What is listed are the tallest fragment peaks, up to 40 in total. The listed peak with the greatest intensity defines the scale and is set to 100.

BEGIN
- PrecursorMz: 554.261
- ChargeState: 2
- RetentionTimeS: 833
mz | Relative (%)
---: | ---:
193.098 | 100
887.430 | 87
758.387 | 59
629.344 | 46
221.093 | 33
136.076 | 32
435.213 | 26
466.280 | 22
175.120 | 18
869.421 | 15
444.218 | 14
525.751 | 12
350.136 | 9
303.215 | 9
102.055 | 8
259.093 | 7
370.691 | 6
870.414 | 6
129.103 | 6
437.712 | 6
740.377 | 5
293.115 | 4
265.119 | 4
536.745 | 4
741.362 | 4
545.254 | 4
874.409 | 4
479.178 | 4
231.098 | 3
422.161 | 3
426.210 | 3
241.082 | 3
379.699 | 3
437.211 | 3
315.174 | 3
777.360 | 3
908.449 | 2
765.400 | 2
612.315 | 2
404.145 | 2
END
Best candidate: GYEEYYKR
ID confidence: 0.99
Other possibilities: none
Modified residues: none
Intensity explained: 93%
Bond coverage: 7 of 7
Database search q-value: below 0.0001
Protein: H(2)/formate:CoB-CoM heterodisulfide,ferredoxin reductase subunit A (hdrA, Q6LWL2)
Organism: Methanococcus maripaludis
Precursor neutral mass: 1106.507 Da
Residues whose order the peaks leave open: none
Fragment matches: E immonium 102.06, Y immonium 136.08, y1 175.12, a2 193.10, b2 221.09, int. EE-CO 231.10, int. EE-H2O 241.08, int. EE 259.09, int. YE-CO 265.12, int. YE 293.12, y2 303.22, y4++ 315.17, b3 350.14, y5-H2O++ 370.69, y5++ 379.70, int. YEE-H2O 404.15, int. YEE 422.16, y6-H2O++ 435.21, y6++ 444.22, y3 466.28, b4 479.18, y7++ 525.75, prec-H2O++ 545.25, y4-NH3 612.32, y4 629.34, y5-H2O 740.38, y5-NH3 741.36, y5 758.39, y6-H2O 869.42, y6 887.43

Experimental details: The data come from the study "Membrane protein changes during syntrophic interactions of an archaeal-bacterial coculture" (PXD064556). The study covers Nitratidesulfovibrio vulgaris str. Hildenborough and Methanococcus maripaludis S2. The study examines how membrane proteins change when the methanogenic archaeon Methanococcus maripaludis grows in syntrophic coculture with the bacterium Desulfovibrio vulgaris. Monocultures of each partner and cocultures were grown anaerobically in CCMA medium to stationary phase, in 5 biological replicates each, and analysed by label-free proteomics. The sample: material: whole cells; medium: CCMA medium, anaerobic, 37 °C; time: stationary phase. The protein sample was treated with trypsin for digestion. MS2 spectra: HCD, acquired on Orbitrap Exploris 480.